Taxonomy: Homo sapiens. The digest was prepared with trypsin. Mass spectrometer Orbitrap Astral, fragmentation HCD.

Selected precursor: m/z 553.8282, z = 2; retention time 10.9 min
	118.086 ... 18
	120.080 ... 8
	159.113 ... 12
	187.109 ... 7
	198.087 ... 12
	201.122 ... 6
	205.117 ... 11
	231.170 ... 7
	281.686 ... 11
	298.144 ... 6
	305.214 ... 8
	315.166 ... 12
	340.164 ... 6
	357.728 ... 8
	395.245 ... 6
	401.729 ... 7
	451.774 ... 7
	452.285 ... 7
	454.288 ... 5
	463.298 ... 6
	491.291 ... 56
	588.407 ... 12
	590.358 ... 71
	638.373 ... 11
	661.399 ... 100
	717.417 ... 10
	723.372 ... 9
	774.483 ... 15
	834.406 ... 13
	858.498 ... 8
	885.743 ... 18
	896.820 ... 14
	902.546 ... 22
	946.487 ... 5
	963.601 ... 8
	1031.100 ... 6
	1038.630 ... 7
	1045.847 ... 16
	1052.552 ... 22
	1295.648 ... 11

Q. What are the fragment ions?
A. 118.086: y1, 205.117: y2, 491.291: b1, 590.358: b2, 661.399: b3, 774.483: b4, 902.546: b5, 187.109: y2-H2O, 315.166: y3-H2O, 463.298: a1, 305.214: intact tag

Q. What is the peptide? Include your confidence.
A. (tmtpro)-WVAIQSV (99%)